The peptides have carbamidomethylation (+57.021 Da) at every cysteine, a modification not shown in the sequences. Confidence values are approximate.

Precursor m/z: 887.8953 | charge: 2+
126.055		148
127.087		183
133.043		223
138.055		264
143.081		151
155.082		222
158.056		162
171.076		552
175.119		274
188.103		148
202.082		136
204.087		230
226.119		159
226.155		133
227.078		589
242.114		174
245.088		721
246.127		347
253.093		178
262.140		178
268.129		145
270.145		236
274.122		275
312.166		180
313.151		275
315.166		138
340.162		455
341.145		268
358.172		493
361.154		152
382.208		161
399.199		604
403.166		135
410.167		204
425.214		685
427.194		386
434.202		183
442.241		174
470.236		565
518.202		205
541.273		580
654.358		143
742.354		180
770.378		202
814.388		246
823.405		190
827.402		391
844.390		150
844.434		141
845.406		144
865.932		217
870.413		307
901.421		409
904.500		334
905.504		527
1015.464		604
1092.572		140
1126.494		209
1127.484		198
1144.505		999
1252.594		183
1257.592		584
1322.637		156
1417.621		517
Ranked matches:
1. (carb)-NSLCIENSCIAAHDK | 90%
PTMs: carbamylation on the N-terminus; Elemental formula: C70H115N23O27S2; Monoisotopic mass: 1773.7774 Da; Error: -0.8 ppm; From protein: Transforming growth factor-beta-induced protein ig-h3 (TGFBI, Q15582); Position in protein: 470-484; Stretches of unproven order: D14-K15
Fragment matches:
126.055		148 "?"
127.087		183 "?"
133.043		223 "imm(C(cam))"
138.055		264 "?"
143.081		151 "AA internal"
155.082		222 "?"
158.056		162 "b1"
171.076		552 "?"
175.119		274 "?"
188.103		148 "?"
202.082		136 "NS internal"
204.087		230 "?"
226.119		159 "?"
226.155		133 "?"
227.078		589 "b2-H2O"
242.114		174 "?"
245.088		721 "b2"
246.127		347 "LC-CO internal"
253.093		178 "HD internal"
262.140		178 "y2"
268.129		145 "?"
270.145		236 "?"
274.122		275 "LC internal"
312.166		180 "?"
313.151		275 "?"
315.166		138 "?"
340.162		455 "b3-H2O"
341.145		268 "b3-NH3"
358.172		493 "b3"
361.154		152 "SLC internal"
382.208		161 "?"
399.199		604 "y3"
403.166		135 "CIE internal"
410.167		204 "?"
425.214		685 "?"
427.194		386 "?"
434.202		183 "?"
442.241		174 "?"
470.236		565 "y4"
518.202		205 "b4"
541.273		580 "y5"
654.358		143 "y6"
742.354		180 "?"
770.378		202 "?"
814.388		246 "y7"
823.405		190 "?"
827.402		391 "?"
844.390		150 "?"
844.434		141 "?"
845.406		144 "?"
865.932		217 "?"
870.413		307 "?"
901.421		409 "y8"
904.500		334 "?"
905.504		527 "?"
1015.464		604 "y9"
1092.572		140 "?"
1126.494		209 "y10-H2O"
1127.484		198 "y10-NH3"
1144.505		999 "y10"
1252.594		183 "?"
1257.592		584 "y11"
1322.637		156 "?"
1417.621		517 "y12"

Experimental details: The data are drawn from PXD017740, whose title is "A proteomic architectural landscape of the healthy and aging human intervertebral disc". Sample source (organism): Homo sapiens. The protein sample was treated with trypsin for digestion. Acquisition: HCD on Orbitrap Fusion Lumos.